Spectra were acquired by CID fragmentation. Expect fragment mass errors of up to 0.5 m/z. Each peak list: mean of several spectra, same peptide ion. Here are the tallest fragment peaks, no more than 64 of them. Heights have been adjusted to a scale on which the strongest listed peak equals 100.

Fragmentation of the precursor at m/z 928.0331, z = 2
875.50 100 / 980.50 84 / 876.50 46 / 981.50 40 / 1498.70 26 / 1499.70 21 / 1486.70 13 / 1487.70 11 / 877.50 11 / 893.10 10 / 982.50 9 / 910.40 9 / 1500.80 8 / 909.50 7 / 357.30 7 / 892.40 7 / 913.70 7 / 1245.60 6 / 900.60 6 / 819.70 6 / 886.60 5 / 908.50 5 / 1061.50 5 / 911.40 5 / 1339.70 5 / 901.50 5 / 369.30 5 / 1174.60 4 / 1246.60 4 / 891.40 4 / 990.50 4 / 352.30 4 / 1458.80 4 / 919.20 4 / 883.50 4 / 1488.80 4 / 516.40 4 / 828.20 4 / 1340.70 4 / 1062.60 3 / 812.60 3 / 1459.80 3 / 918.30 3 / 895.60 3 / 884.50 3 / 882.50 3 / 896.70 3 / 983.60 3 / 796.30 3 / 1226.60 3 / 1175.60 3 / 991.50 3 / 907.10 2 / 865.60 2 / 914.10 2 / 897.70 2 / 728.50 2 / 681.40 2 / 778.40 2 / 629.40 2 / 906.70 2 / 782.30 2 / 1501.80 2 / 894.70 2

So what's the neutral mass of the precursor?
1854.052 Da, which is the difference m/z − 1.00728 multiplied by 2.

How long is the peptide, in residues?
17 residues.

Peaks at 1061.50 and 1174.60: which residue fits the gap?
Difference 113.10, in line with leucine or isoleucine (L/I) (residue mass 113.08).

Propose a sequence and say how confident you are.
SLRPGVAIADFVIFPPR [0.99]

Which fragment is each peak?
b3 (357.30); y3 (369.30); y5 (629.40); b7 (681.40); y6 (728.50); b9 (865.60); y7 (875.50); y7+i (876.50); b10 (980.50); b10+i (981.50); y8 (990.50); y8+i (991.50); y9 (1061.50); y9+i (1062.60); y10 (1174.60); y10+i (1175.60); b12 (1226.60); y11 (1245.60); y11+i (1246.60); b13 (1339.70); b13+i (1340.70); a14 (1458.80); b14 (1486.70); b14+i (1487.70); y14 (1498.70); y14+i (1499.70)

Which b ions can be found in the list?
b3, b7, b9, b10, b12, b13 and b14.

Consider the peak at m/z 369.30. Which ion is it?
You are looking at y3 at m/z 369.30, which corresponds to the last 3 residues (PPR), charge 1+.

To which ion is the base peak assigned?
mz=875.50; ion=y7; description=the last 7 residues (FVIFPPR), charge 1+